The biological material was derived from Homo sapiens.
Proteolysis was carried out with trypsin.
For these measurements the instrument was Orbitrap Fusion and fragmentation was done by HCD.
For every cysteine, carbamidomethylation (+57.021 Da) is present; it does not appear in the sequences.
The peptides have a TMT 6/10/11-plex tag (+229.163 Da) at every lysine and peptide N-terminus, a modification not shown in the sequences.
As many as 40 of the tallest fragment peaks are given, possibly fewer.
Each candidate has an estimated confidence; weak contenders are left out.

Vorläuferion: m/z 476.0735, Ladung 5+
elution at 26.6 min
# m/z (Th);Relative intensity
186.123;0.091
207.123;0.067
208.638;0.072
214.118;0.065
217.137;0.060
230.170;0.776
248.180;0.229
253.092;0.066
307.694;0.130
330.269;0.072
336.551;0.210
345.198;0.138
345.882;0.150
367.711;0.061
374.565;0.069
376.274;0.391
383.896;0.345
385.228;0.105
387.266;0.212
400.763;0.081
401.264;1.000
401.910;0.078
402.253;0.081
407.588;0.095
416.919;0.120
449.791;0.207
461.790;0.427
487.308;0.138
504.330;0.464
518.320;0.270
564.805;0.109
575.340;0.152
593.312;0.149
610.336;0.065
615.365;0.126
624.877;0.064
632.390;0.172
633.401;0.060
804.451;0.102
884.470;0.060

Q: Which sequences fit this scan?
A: DVKPHNVMIDHQQK
Estimated confidence: very strong, 99%

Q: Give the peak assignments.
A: 186.12 (int NV-CO) | 214.12 (int NV) | 230.17 (intact tag) | 253.09 (int DH) | 345.20 (b1) | 345.88 (b5^3+) | 376.27 (y1) | 383.90 (b6^3+) | 385.23 (y4^2+) | 401.26 (b3^2+) | 416.92 (b7^3+) | 449.79 (b4^2+) | 487.31 (y2-NH3) | 504.33 (y2) | 518.32 (b5^2+) | 564.81 (y7^2+) | 575.34 (b6^2+) | 615.37 (y3-NH3) | 624.88 (b7^2+) | 632.39 (y3) | 804.45 (b10^2+) | 884.47 (y5)

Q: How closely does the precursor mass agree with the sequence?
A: Calculation gives m/z 476.0743, hence an error of -1.7 ppm.

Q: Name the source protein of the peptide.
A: Casein kinase II subunit alpha' (CSNK2A2, P19784), residues 157 to 170.

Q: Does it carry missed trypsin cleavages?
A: Zero.